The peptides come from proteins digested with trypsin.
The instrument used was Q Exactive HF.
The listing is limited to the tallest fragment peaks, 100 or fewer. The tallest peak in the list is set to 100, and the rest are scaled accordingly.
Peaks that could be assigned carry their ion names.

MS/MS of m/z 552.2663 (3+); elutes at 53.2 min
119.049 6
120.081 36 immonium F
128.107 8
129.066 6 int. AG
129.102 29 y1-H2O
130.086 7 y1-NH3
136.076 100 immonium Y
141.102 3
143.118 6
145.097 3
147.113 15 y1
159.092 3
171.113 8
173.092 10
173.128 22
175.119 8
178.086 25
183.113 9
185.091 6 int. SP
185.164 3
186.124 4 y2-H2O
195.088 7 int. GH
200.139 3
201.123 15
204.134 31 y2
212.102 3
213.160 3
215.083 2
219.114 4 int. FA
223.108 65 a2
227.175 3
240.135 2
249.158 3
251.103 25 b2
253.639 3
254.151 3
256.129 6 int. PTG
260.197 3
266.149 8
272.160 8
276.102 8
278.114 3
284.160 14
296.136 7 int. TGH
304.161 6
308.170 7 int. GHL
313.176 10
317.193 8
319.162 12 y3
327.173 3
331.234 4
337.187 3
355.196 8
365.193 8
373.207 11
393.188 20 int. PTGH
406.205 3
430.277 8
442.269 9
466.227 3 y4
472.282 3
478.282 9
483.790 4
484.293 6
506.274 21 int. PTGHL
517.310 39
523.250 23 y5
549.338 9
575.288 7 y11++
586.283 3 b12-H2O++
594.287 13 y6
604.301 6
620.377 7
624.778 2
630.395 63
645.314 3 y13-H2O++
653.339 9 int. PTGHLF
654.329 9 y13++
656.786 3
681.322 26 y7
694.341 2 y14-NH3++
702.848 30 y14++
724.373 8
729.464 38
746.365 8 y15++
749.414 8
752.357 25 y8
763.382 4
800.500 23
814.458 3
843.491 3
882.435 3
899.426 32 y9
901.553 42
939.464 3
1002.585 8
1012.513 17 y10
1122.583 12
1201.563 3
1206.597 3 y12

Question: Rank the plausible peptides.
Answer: YSPTGHLFASAGFDGK
How sure: very strong
Apparently also in the isolation window: VTTAVLSIAAR, 2+, precursor 551.34. Ions: 175.119 = y1, 201.123 = b2, 317.193 = y3, 373.207 = b4, 430.277 = y4, 517.310 = y5, 630.395 = y6, 729.464 = y7, 800.500 = y8, 901.553 = y9